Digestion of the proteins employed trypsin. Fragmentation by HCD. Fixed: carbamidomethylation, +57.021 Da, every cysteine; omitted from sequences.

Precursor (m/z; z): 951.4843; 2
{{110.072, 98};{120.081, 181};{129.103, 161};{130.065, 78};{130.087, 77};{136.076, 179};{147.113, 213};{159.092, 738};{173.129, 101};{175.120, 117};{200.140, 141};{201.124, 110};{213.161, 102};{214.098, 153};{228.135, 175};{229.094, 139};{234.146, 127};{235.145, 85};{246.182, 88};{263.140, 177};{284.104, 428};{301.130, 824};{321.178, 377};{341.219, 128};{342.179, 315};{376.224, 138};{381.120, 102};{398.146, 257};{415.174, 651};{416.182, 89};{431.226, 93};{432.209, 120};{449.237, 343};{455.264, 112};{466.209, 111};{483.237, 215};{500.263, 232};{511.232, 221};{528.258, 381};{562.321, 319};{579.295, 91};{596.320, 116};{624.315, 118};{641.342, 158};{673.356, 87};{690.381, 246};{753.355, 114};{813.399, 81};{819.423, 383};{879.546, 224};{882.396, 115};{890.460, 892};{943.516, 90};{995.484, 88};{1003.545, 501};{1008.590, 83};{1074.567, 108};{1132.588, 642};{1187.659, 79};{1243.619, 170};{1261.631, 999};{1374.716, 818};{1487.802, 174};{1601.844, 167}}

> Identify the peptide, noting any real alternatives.
WNNLLEEIAEQLQSSK (very high, 99%)

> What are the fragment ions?
1261.631 is y11, 890.460 is y8, 301.130 is b2, 1374.716 is y12, 159.092 is W immonium, 415.174 is b3, 1132.588 is y10, 1003.545 is y9, 284.104 is b2-NH3, 819.423 is y7, 528.258 is b4, 321.178 is y3, 449.237 is y4, 562.321 is y5, 342.179 is int(NNL), 398.146 is b3-NH3, 690.381 is y6, 500.263 is a4, 511.232 is b4-NH3, 147.113 is y1, 228.135 is int(NL), 1487.802 is y13, 1243.619 is y11-H2O, 1601.844 is y14, 129.103 is y1-H2O, 641.342 is b5, 200.140 is int(NL-CO), 229.094 is int(NN), 341.219 is int(NLL), 234.146 is y2, 432.209 is y4-NH3, 624.315 is b5-NH3, 882.396 is b7-NH3, 753.355 is b6-NH3, 455.264 is int(NNLL), 431.226 is y4-H2O, 995.484 is b8-NH3, 673.356 is y6-NH3, 130.087 is y1-NH3